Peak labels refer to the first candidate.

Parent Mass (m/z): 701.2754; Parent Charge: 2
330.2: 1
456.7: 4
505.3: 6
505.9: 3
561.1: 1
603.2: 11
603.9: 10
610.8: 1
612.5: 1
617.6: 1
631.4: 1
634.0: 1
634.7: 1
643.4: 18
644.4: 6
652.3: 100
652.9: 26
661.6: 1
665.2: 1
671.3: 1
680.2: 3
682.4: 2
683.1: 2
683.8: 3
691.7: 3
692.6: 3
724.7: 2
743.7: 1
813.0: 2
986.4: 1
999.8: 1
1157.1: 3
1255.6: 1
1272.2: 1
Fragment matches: 505.3 -> y9++ | 652.3 -> p-H3PO4++
Top candidate: (-17.03)-QNS(+79.97)PAGS(+79.97)KENVK 0.90
Mods: cyclisation to pyroglutamate on the N-terminus, phosphorylation on S3 and phosphorylation on S7 | Molecular formula: C51H86N16O26P2 | Theoretical neutral mass: 1400.5374 Da | Mass error: -0.9 ppm | Explained intensity: 47% | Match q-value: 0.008 | Source protein: Ataxin-2 (Atxn2, O70305) | Protein positions: 725-736 | Species: Mus musculus | Measured neutral mass: 1400.536 Da | Stretches of unproven order: Q1-S3, P4-K12

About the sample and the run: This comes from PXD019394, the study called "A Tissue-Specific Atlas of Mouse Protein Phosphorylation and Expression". Sample organism: Mus musculus. Sample conditions: run type: fraction series; material: testis; extract: phosphopeptides, SCX-IMAC enrichment; fraction: 5. Cleavage enzyme: trypsin. Spectra from LTQ Orbitrap, fragmentation method CID. Expect fragment mass errors of up to 0.5 m/z.